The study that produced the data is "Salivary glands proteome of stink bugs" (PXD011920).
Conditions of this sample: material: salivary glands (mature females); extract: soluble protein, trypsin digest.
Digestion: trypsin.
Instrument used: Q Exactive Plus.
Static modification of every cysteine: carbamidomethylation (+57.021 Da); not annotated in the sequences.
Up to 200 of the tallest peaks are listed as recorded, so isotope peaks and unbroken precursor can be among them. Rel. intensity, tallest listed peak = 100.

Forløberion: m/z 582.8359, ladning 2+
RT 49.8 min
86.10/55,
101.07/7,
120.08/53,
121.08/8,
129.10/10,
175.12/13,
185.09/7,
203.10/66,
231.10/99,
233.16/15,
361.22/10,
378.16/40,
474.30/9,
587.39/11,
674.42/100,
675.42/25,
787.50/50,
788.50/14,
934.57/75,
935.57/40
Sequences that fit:
  TEFLSLLSVR | near certain, 99%
Modifications: none
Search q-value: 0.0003
Measured neutral mass: 1163.657 Da
Stretches of unproven order: T1-E2, S8-V9
Matched peaks: immonium L/I (86.10), immonium F (120.08), immonium F+i (121.08), y(1) (175.12), a(2) (203.10), b(2) (231.10), y(3) (361.22), b(3) (378.16), y(4) (474.30), y(5) (587.39), y(6) (674.42), y(6)+i (675.42), y(7) (787.50), y(8) (934.57), y(8)+i (935.57)